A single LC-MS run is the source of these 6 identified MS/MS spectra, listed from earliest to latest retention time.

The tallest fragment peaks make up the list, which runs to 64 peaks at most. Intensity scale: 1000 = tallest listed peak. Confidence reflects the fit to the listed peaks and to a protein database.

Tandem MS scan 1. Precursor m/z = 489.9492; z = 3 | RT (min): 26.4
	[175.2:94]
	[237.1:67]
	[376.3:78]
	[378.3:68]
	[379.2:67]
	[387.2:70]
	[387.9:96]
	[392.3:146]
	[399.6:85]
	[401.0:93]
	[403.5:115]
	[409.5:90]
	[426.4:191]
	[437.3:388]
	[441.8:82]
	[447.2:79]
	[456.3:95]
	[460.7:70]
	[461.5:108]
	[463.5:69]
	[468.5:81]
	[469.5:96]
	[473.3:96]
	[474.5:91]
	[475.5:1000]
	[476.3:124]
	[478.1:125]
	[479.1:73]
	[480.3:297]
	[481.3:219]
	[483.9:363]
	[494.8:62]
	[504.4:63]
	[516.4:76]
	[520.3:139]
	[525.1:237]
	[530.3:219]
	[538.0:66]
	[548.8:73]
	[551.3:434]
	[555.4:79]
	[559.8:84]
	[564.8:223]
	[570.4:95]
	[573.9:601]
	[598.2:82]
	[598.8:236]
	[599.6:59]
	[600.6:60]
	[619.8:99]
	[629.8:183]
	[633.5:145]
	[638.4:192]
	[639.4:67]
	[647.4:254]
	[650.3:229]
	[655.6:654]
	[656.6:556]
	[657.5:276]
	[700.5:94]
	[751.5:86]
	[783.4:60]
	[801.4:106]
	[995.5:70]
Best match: (+229.16)-SRPFTVAASFR
Est. probability: 99%
Runners-up: nothing close
Elemental formula: C64[13C]4H107N18[15N]O17; Precursor error: +4.1 ppm
Assignments:
- 175.2: y1
- 480.3: y4
- 551.3: y5
- 650.3: y6
- 751.5: y7
- 376.3: y7 2+
- 995.5: y9
- 473.3: b2
- 237.1: b2 2+
- 570.4: b3
- 494.8: b7 2+
- 530.3: b8 2+
- 573.9: b9 2+
- 647.4: b10 2+
- 392.3: y3-NH3
- 456.3: b2-NH3
- 700.5: b4-NH3
- 401.0: b5-H2O 2+
- 564.8: b9-H2O 2+
- 638.4: b10-H2O 2+
- 483.9: precursor-H2O 3+

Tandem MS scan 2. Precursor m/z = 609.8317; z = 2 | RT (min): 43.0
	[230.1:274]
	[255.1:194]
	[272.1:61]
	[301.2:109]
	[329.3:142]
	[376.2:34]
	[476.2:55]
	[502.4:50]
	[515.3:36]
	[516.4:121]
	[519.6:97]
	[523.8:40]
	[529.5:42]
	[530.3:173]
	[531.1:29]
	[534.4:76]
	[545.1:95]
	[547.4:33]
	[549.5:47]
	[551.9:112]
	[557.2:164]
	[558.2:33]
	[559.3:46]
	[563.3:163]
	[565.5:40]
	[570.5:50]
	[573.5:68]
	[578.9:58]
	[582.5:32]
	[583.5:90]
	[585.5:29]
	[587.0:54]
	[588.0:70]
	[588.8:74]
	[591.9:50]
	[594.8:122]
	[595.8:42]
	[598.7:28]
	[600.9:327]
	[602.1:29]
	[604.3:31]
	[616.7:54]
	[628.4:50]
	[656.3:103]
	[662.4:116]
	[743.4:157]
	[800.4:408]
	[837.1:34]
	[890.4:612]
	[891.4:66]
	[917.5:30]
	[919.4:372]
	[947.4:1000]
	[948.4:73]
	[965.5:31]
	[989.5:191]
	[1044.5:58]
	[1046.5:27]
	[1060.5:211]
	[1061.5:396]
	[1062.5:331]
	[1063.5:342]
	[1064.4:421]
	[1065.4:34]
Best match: (+229.16)-VC(+125.05)VSGFPR
Est. probability: 99%
Runners-up: nothing close
Elemental formula: C52[13C]4H88N13[15N]O14S; Precursor error: +4.8 ppm
Assignments:
- 272.1: y2
- 476.2: y4
- 563.3: y5
- 662.4: y6
- 890.4: y7
- 329.3: b1
- 557.2: b2
- 656.3: b3
- 743.4: b4
- 800.4: b5
- 947.4: b6
- 1044.5: b7
- 255.1: y2-NH3
- 301.2: a1
- 628.4: a3
- 600.9: precursor-H2O 2+
- 558.2: b2 isotope
- 891.4: y7 isotope
- 948.4: b6 isotope

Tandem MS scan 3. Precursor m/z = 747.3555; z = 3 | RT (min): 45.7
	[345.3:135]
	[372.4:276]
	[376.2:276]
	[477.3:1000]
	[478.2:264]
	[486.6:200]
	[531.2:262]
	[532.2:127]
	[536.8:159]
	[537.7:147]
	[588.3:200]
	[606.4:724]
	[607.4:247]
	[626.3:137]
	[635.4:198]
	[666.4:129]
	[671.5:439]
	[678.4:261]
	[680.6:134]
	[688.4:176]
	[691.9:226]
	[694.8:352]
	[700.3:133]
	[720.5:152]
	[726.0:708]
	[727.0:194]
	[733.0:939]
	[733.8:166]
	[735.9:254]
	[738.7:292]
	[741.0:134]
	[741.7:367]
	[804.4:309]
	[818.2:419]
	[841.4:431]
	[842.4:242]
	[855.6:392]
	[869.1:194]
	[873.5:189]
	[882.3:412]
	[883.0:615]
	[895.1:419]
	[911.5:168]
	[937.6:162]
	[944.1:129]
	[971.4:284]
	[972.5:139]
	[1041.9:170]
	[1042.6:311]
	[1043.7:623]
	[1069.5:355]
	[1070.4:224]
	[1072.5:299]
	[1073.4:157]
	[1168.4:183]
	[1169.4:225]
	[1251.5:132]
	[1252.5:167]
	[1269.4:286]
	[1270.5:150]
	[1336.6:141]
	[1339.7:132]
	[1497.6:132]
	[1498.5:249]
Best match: (+229.16)-GEDFYC(+125.05)VTC(+125.05)HETK(+229.16)
Est. probability: 99%
Runners-up: nothing close
Elemental formula: C93[13C]8H148N20[15N]2O31S2; Precursor error: +5.1 ppm
Assignments:
- 376.2: y1
- 477.3: y2
- 606.4: y3
- 372.4: y4 2+
- 971.4: y5
- 1072.5: y6
- 536.8: y6 2+
- 700.3: y8 2+
- 855.6: y10 2+
- 531.2: b3
- 678.4: b4
- 841.4: b5
- 1069.5: b6
- 1168.4: b7
- 1269.4: b8
- 635.4: b8 2+
- 1497.6: b9
- 818.2: b10 2+
- 882.3: b11 2+
- 588.3: y3-H2O
- 1251.5: b8-H2O
- 626.3: b8-H2O 2+
- 873.5: b11-H2O 2+
- 478.2: y2 isotope
- 607.4: y3 isotope
- 842.4: b5 isotope
- 972.5: y5 isotope
- 1070.4: b6 isotope
- 1073.4: y6 isotope
- 1270.5: b8 isotope

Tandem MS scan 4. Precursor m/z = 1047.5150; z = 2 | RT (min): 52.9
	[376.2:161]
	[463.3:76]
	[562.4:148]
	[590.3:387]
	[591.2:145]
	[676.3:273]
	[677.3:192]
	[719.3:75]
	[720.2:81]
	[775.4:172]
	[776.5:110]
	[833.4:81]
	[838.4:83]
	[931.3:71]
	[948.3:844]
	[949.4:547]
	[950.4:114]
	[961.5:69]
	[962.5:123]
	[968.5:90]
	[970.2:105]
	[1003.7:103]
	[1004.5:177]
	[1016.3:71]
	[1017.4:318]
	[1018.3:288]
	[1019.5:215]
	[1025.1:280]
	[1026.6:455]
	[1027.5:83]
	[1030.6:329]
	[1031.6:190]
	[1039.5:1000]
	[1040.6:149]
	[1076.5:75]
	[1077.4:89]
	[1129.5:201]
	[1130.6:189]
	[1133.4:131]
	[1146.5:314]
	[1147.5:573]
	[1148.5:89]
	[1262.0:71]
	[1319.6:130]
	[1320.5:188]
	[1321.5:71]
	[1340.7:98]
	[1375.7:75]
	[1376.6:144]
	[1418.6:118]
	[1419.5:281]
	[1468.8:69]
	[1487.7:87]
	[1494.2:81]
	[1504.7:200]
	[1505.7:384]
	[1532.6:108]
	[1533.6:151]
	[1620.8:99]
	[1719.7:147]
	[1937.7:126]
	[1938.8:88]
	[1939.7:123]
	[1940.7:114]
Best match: (+229.16)-NMDENDQGWVNWK(+229.16)
Est. probability: 99%
Runners-up: nothing close
Elemental formula: C86[13C]8H138N22[15N]2O28S; Precursor error: +5.4 ppm
Assignments:
- 376.2: y1
- 562.4: y2
- 676.3: y3
- 775.4: y4
- 961.5: y5
- 1146.5: y7
- 1375.7: y9
- 1504.7: y10
- 590.3: b3
- 719.3: b4
- 833.4: b5
- 948.3: b6
- 1076.5: b7
- 1133.4: b8
- 1319.6: b9
- 1418.6: b10
- 1532.6: b11
- 1129.5: y7-NH3
- 1487.7: y10-NH3
- 931.3: b6-NH3
- 591.2: b3 isotope
- 776.5: y4 isotope
- 949.4: b6 isotope

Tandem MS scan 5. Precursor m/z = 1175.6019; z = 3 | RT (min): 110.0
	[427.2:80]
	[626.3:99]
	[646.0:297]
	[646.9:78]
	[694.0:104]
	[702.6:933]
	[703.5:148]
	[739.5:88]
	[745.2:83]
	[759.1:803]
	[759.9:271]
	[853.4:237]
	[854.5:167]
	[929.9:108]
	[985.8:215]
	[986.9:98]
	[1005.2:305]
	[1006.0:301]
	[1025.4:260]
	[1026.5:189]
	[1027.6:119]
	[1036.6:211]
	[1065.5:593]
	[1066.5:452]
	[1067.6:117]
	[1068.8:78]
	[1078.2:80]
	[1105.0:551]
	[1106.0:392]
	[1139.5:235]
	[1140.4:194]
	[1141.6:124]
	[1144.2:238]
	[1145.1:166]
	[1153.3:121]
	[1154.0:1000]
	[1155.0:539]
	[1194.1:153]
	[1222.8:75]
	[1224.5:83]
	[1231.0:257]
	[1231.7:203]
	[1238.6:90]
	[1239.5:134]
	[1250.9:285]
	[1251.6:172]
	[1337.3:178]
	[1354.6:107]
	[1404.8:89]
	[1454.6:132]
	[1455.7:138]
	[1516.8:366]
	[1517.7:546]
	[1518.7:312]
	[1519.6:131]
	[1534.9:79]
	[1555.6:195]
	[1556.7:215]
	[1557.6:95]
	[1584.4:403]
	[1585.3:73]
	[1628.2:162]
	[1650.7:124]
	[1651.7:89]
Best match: (+229.16)-MQHLNPDPQLIPDQITTDVNPEC(+125.05)LVSPR
Est. probability: 90%
Runners-up: nothing close
Elemental formula: C150[13C]4H247N40[15N]O49S2; Precursor error: +5.6 ppm
Assignments:
- 1025.4: y8
- 1139.5: y9
- 1238.6: y10
- 1454.6: y12
- 1555.6: y13
- 1005.2: y17 2+
- 1231.0: y21 2+
- 626.3: b3
- 739.5: b4
- 853.4: b5
- 427.2: b5 2+
- 1065.5: b7
- 646.0: b9 2+
- 702.6: b10 2+
- 1516.8: b11
- 759.1: b11 2+
- 1144.2: b18 2+
- 1194.1: b19 2+
- 1250.9: b20 2+
- 1650.7: y14-H2O
- 1354.6: b22-H2O 2+
- 854.5: b5 isotope
- 1026.5: y8 isotope
- 1066.5: b7 isotope
- 1140.4: y9 isotope
- 1455.7: y12 isotope
- 1556.7: y13 isotope
- 1651.7: y14-H2O isotope

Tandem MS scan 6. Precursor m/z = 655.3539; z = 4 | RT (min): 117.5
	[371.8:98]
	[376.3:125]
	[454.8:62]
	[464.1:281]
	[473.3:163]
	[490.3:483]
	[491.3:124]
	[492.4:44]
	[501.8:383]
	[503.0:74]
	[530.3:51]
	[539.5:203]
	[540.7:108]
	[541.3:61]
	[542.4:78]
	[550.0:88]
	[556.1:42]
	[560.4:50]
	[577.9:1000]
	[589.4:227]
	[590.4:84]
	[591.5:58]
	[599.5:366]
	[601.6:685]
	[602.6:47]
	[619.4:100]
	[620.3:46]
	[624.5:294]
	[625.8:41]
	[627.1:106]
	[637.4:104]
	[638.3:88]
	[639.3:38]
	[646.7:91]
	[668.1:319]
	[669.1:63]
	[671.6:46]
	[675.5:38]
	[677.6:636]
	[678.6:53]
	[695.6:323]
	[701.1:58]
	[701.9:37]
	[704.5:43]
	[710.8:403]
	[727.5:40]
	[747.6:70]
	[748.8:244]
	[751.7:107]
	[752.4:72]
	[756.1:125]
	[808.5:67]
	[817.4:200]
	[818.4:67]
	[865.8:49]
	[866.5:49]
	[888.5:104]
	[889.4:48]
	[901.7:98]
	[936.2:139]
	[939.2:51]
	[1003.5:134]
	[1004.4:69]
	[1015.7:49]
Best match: (+229.16)-QRIDFDFTHLLDAC(+125.05)VNK(+229.16)
Est. probability: 99%
Runners-up: nothing close
Elemental formula: C112[13C]8H186N28[15N]2O33S; Precursor error: +5.2 ppm
Assignments:
- 376.3: y1
- 490.3: y2
- 589.4: y3
- 817.4: y4
- 888.5: y5
- 1003.5: y6
- 939.2: y13 2+
- 371.8: b4 2+
- 627.1: b8 2+
- 695.6: b9 2+
- 464.1: b9 3+
- 501.8: b10 3+
- 577.9: b12 3+
- 901.7: b13 2+
- 601.6: b13 3+
- 677.6: b14 3+
- 710.8: b15 3+
- 473.3: y2-NH3
- 599.5: a3
- 491.3: y2 isotope
- 590.4: y3 isotope
- 818.4: y4 isotope

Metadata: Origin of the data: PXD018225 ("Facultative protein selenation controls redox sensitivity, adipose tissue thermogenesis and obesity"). Sample source (organism): Mus musculus. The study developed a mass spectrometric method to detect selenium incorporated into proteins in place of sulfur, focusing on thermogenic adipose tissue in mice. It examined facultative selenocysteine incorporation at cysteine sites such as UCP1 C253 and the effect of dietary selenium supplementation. The proteins had been digested by trypsin. Instrument: LTQ Orbitrap Velos (fragmentation by CID). MS2 resolution: low (0.5 m/z tolerance).